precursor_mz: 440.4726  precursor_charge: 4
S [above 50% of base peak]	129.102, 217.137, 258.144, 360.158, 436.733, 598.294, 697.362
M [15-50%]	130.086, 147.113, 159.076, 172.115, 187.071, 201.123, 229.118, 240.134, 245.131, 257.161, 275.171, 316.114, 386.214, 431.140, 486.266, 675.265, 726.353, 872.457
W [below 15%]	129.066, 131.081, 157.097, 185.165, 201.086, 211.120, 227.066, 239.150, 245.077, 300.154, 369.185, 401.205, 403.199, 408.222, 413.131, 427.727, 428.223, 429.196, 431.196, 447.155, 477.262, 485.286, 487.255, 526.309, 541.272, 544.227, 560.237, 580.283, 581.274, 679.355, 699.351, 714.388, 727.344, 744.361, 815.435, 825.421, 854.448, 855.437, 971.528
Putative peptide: MLDAEDIVGTARPDQK (near certain, 99%)
Modifications: none
Theoretical neutral mass: 1757.8618 Da
Error: -0.3 ppm
Intensity explained: 77%
Measured neutral mass: 1757.861 Da
Fragment ions: 129.102 y1-H2O, 130.086 y1-NH3, 131.081 int GT-CO, 147.113 y1, 157.097 int VG, 159.076 int GT, 187.071 int DA, 201.086 int AE, 201.123 int LD-CO, 217.137 a2, 227.066 int ED-H2O, 229.118 int LD, 245.077 int ED, 245.131 b2, 257.161 y2-H2O, 258.144 y2-NH3, 275.171 y2, 300.154 int LDA, 316.114 int DAE, 360.158 b3, 369.185 int RPD, 386.214 int GTAR, 403.199 a4, 408.222 y7(2+), 427.727 y8-H2O(2+), 428.223 y8-NH3(2+), 429.196 int LDAE, 431.140 int DAED, 431.196 b4, 436.733 y8(2+), 477.262 y9-H2O(2+), 486.266 y9(2+), 487.255 y4, 560.237 b5, 675.265 b6, 697.362 y6-NH3, 714.388 y6, 815.435 y7, 854.448 y8-H2O, 855.437 y8-NH3, 872.457 y8, 971.528 y9

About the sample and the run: Taxon: Xenopus laevis. Digestion protease: trypsin. The experiment used Q Exactive Plus as its mass spectrometer.